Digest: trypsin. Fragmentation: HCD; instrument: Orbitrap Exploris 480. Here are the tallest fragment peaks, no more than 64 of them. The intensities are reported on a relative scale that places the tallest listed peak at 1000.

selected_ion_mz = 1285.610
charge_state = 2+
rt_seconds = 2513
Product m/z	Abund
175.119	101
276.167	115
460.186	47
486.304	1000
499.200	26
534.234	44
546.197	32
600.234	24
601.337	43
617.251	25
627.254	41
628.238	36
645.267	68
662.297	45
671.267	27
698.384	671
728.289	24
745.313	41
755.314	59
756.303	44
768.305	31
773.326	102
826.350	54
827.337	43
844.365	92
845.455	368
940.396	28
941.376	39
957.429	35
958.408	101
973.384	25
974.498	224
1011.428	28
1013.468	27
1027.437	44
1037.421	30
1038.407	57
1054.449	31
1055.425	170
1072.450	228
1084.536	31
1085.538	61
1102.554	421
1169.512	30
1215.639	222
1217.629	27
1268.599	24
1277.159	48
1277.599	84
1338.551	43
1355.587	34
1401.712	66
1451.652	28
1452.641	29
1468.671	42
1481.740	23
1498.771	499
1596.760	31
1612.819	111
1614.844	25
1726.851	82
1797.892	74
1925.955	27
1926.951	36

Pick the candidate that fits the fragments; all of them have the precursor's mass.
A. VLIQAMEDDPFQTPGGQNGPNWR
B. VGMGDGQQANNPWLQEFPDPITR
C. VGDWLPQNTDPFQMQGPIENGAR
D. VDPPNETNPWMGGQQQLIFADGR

Result: B, VGMGDGQQANNPWLQEFPDPITR. In terms of matched b and y ions, the counts are 1 for A, 24 for B, 1 for C and 1 for D.

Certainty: high
Labelled peaks: 175.119 [y1], 276.167 [y2], 460.186 [b5], 486.304 [y4], 499.200 [b6-H2O], 601.337 [y5], 627.254 [b7-H2O], 628.238 [b7-NH3], 645.267 [b7], 698.384 [y6], 755.314 [b8-H2O], 756.303 [b8-NH3], 773.326 [b8], 826.350 [b9-H2O], 827.337 [b9-NH3], 844.365 [b9], 845.455 [y7], 940.396 [b10-H2O], 941.376 [b10-NH3], 958.408 [b10], 974.498 [y8], 1054.449 [b11-H2O], 1055.425 [b11-NH3], 1072.450 [b11], 1084.536 [y9-H2O], 1085.538 [y9-NH3], 1102.554 [y9], 1169.512 [b12], 1215.639 [y10], 1338.551 [b13-NH3], 1355.587 [b13], 1401.712 [y11], 1451.652 [b14-NH3], 1468.671 [b14], 1481.740 [y12-NH3], 1498.771 [y12], 1612.819 [y13], 1726.851 [y14], 1797.892 [y15], 1925.955 [y16], 1926.951 [y16 13C]